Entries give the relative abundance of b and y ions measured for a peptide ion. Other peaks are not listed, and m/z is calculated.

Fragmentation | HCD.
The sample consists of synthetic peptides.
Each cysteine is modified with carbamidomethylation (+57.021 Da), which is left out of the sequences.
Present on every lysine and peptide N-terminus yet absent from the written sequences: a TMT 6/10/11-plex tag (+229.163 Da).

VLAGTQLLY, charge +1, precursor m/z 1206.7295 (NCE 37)
[1025.656:6] [b8+];[912.572:27] [b7+];
[799.488:79] [b6+];[671.429:49] [b5+];
[570.381:48] [b4+];[513.360:59] [b3+];
[442.323:90] [b2+];[329.239:100] [b1+];
[295.165:1] [y2+]

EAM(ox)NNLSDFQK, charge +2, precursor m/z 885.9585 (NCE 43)
[1194.632:3] [y8+];[1120.514:2] [b8+];
[1080.589:3] [y7+];[966.546:6] [y6+];
[853.462:18] [y5+];[805.371:3] [b5+];
[766.430:14] [y4+];[691.328:2] [b4+];
[651.403:52] [y3+];[577.285:4] [b3+];
[504.334:25] [y2+];[430.250:64] [b2+];
[376.276:64] [y1+];[359.213:100] [b1+]

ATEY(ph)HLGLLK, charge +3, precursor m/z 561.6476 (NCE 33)
[911.386:7] [b5+];[774.327:11] [b4+];
[772.549:16] [y5+];[659.465:70] [y4+];
[654.334:3] [b9++];[602.444:11] [y3+];
[597.792:14] [b8++];[576.823:6] [y7++];
[541.250:35] [b7++];[531.298:9] [b3+];
[512.739:24] [b6++];[489.360:27] [y2+];
[456.197:100] [b5++];[455.308:3] [y6++];
[376.276:22] [y1+];[301.207:2] [b1+]

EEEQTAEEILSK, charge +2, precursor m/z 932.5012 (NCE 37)
[1505.790:10] [y11+];[1488.727:7] [b11+];
[1401.695:22] [b10+];[1376.747:8] [y10+];
[1288.611:44] [b9+];[1247.704:12] [y9+];
[1175.526:99] [b8+];[1119.646:24] [y8+];
[1046.484:60] [b7+];[1018.598:26] [y7+];
[947.561:26] [y6+];[917.441:42] [b6+];
[846.404:48] [b5+];[745.357:68] [b4+];
[689.476:40] [y4+];[617.298:77] [b3+];
[576.392:72] [y3+];[488.255:65] [b2+];
[463.308:100] [y2+];[376.276:65] [y1+];
[359.213:65] [b1+]

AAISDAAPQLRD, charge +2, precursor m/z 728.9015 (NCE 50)
[972.474:1] [y9+];[885.442:1] [y8+];
[829.462:11] [b7+];[770.416:21] [y7+];
[758.425:26] [b6+];[699.378:4] [y6+];
[687.387:85] [b5+];[628.341:10] [y5+];
[572.361:10] [b4+];[531.289:1] [y4+];
[485.328:27] [b3+];[403.230:7] [y3+];
[372.244:87] [b2+];[301.207:100] [b1+];
[290.146:11] [y2+]

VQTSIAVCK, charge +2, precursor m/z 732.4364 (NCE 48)
[906.528:3] [y6+];[829.498:15] [b6+];
[819.496:6] [y5+];[758.461:22] [b5+];
[706.412:19] [y4+];[645.377:62] [b4+];
[635.375:19] [y3+];[558.345:39] [b3+];
[536.306:43] [y2+];[457.297:67] [b2+];
[376.276:34] [y1+];[329.239:100] [b1+]

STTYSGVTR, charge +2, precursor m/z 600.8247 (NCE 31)
[1026.531:28] [b8+];[925.483:50] [b7+];
[884.447:19] [y8+];[826.414:51] [b6+];
[783.400:12] [y7+];[769.393:20] [b5+];
[682.352:32] [y6+];[519.289:24] [y5+];
[432.257:8] [y4+];[418.250:20] [b2+];
[317.202:32] [b1+];[276.167:6] [y2+];
[175.119:100] [y1+]

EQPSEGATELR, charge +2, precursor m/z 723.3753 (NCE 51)
[959.479:4] [y9+];[928.457:4] [b7+];
[862.427:2] [y8+];[857.420:16] [b6+];
[800.399:10] [b5+];[775.394:2] [y7+];
[671.356:11] [b4+];[646.352:12] [y6+];
[589.330:2] [y5+];[584.324:6] [b3+];
[518.293:3] [y4+];[487.271:74] [b2+];
[417.246:5] [y3+];[359.213:98] [b1+];
[288.203:61] [y2+];[175.119:100] [y1+]

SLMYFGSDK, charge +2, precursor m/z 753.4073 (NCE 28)
[1189.612:8] [y8+];[1130.539:29] [b8+];
[1076.528:14] [y7+];[1015.512:5] [b7+];
[945.488:26] [y6+];[928.480:4] [b6+];
[871.459:17] [b5+];[782.425:36] [y5+];
[724.390:37] [b4+];[635.356:35] [y4+];
[578.335:10] [y3+];[561.327:43] [b3+];
[491.303:6] [y2+];[430.286:28] [b2+];
[376.276:100] [y1+];[317.202:27] [b1+]

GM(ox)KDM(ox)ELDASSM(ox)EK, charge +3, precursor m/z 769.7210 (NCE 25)
[897.455:60] [y6+];[741.373:40] [b9++];
[739.386:40] [y4+];[705.854:100] [b8++];
[453.760:60] [b4++]

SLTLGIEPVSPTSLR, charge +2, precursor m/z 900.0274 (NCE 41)
[1624.936:5] [b14+];[1482.853:7] [y14+];
[1369.769:16] [y13+];[1268.721:18] [y12+];
[1226.719:4] [b10+];[1155.637:39] [y11+];
[1139.687:6] [b9+];[1098.615:9] [y10+];
[1040.619:4] [b8+];[985.531:18] [y9+];
[943.566:52] [b7+];[856.489:100] [y8+];
[814.524:37] [b6+];[759.436:4] [y7+];
[701.440:100] [b5+];[660.367:17] [y6+];
[644.418:32] [b4+];[573.336:26] [y5+];
[531.334:90] [b3+];[476.283:3] [y4+];
[430.286:63] [b2+];[375.235:8] [y3+];
[317.202:93] [b1+];[288.203:11] [y2+];
[175.119:58] [y1+]

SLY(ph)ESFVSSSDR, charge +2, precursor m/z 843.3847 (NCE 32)
[1511.650:23] [b11+];[1369.567:12] [y11+];
[1256.483:11] [y10+];[1222.559:4] [b8+];
[1135.527:26] [b7+];[1036.459:18] [b6+];
[1013.453:10] [y9+];[889.391:11] [b5+];
[884.411:24] [y8+];[802.359:19] [b4+];
[797.379:9] [y7+];[673.316:12] [b3+];
[650.310:16] [y6+];[551.242:33] [y5+];
[464.210:16] [y4+];[430.286:19] [b2+];
[377.178:10] [y3+];[317.202:38] [b1+];
[290.146:6] [y2+];[175.119:100] [y1+]

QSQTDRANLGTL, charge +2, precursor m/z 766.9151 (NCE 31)
[1175.601:52] [y11+];[1088.569:14] [y10+];
[960.511:10] [y9+];[789.394:100] [b5+];
[744.436:81] [y7+];[701.368:79] [b11++];
[674.367:10] [b4+];[650.844:50] [b10++];
[622.333:40] [b9++];[573.319:17] [b3+];
[565.791:40] [b8++];[508.770:17] [b7++];
[473.251:33] [b6++];[445.261:10] [b2+];
[358.229:67] [b1+];[290.171:5] [y3+];
[233.150:17] [y2+];[132.102:7] [y1+]

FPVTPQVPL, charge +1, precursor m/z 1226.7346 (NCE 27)
[998.587:91] [b7+];[899.519:24] [b6+];
[850.503:21] [y8+];[674.407:100] [b4+];
[654.382:4] [y6+];[573.360:23] [b3+];
[553.334:14] [y5+];[474.291:3] [b2+];
[377.239:26] [b1+];[328.223:2] [y3+];
[229.155:2] [y2+]